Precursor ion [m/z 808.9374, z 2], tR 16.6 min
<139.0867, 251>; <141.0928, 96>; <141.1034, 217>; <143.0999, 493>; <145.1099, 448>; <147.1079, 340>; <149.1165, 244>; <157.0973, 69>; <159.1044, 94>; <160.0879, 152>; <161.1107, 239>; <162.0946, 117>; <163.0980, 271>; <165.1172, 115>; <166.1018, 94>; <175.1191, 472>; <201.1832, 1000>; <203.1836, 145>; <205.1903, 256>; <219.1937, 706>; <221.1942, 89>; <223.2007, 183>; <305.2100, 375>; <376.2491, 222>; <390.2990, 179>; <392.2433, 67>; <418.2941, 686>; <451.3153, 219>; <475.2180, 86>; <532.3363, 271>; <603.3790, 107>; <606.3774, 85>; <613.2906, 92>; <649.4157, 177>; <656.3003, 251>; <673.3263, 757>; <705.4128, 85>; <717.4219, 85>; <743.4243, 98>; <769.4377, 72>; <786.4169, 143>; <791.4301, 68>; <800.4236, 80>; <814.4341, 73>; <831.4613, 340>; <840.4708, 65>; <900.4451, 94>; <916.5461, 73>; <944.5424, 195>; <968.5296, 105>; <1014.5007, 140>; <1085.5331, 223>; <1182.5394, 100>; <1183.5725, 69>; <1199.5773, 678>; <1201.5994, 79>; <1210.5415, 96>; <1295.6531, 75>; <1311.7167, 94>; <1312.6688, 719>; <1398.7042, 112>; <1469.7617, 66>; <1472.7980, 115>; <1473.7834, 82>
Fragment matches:
175.12	y1
475.22	y4
673.33	y6
786.42	y7
900.45	y8
1014.50	y9
1085.53	y10
1199.58	y11
418.29	b1
532.34	b2
603.38	b3
717.42	b4
831.46	b5
944.54	b6
656.30	y6-NH3
1182.54	y11-NH3
814.43	b5-NH3
390.30	a1
916.55	a6
800.42	precursor-NH3(2+)
305.21	intact tag
Assignment: (+304.21)-INANNIPTGNER
Reliability: near certain
Formula: C60[13C]7H113N22[15N]O23; Precursor error: +1.1 ppm; Explained intensity: 39%; Bonds covered: 8 of 11; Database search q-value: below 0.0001; Protein: Sodium/potassium-transporting ATPase subunit beta (A0A3Q1G192); Protein positions: 257-268; Order taken from the database: P7-T8, G9-E11
Looks chimeric with: (+304.21)-STLYAQPTK(+304.21) [z=2] - y1 451.32, b3 606.38, y3 649.42, b4 769.44, b5 840.47, b6 968.53

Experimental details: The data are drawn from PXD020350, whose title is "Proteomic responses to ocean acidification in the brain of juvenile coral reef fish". The biological source of the sample is Acanthochromis polyacanthus. Sample details: material: whole brain; time: juvenile, 5 weeks old; extract: protein, tryptic peptides, SCX fractionated; mixed channels: control and elevated CO2 (short-term, long-term, inter-generational) for sensitive and tolerant parental phenotypes. Digestion enzyme: trypsin. Mass spectrometer: Q Exactive HF.